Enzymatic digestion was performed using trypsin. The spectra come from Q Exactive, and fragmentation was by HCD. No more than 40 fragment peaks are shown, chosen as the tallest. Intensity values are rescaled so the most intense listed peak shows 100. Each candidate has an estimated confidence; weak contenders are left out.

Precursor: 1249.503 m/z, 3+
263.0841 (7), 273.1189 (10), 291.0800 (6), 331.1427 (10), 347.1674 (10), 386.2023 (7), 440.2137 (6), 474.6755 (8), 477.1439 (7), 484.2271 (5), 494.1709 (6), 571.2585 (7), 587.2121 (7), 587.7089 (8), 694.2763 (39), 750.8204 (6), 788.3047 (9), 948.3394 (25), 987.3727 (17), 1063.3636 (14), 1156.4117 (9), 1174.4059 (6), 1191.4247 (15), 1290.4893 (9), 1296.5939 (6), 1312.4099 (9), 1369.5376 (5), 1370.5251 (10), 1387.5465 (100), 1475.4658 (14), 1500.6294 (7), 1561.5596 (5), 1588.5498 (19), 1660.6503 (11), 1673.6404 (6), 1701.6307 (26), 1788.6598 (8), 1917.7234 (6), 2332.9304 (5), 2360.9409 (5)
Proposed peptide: C(pyrocam)FEGC(cam)EC(cam)DDRYLLSQGIC(cam)IPVQDC(cam)GC(cam)SHDGR
Posterior probability: 75%
Observed mass: 3745.487 Da
Peak labels: 263.0841 is a2 | 273.1189 is int SQG | 291.0800 is b2 | 331.1427 is int GIC(cam) | 347.1674 is y3 | 386.2023 is int LSQG | 440.2137 is int PVQD | 474.6755 is y8++ | 477.1439 is b4 | 484.2271 is y4 | 494.1709 is int FEGC(cam) | 571.2585 is y5 | 587.2121 is y10-H2O++ | 587.7089 is y10-NH3++ | 694.2763 is y12++ | 750.8204 is y13++ | 788.3047 is y7 | 948.3394 is y8 | 987.3727 is b16++ | 1063.3636 is y9 | 1174.4059 is y10-NH3 | 1191.4247 is y10 | 1290.4893 is y11 | 1312.4099 is b10 | 1369.5376 is y12-H2O | 1370.5251 is y12-NH3 | 1387.5465 is y12 | 1475.4658 is b11 | 1500.6294 is y13 | 1588.5498 is b12 | 1660.6503 is y14 | 1673.6404 is a13 | 1701.6307 is b13 | 1788.6598 is b14